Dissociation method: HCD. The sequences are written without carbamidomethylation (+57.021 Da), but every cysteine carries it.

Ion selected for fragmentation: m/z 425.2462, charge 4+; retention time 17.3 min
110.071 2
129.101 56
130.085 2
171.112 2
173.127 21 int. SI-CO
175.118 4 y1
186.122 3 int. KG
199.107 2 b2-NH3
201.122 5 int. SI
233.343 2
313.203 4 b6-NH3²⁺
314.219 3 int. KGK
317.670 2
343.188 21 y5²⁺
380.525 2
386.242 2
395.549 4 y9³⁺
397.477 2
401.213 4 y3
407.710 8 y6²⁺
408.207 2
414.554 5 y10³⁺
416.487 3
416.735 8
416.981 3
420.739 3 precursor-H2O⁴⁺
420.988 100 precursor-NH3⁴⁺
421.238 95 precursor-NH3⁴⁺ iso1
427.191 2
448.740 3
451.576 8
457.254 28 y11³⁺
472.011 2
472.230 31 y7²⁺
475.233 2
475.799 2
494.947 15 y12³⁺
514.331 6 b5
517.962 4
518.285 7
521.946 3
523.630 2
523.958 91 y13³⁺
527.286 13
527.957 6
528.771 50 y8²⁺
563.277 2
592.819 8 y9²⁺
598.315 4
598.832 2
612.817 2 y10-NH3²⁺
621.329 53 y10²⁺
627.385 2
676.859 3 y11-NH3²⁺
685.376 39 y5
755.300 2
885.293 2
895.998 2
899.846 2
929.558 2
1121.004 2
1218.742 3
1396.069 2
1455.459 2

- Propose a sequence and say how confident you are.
  KSIKGKLEEQRPER
ID confidence: 0.99

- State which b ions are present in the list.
  b5.

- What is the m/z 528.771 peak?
  Peak at m/z 528.771, assigned y8²⁺: the last 8 residues (LEEQRPER), charge 2+.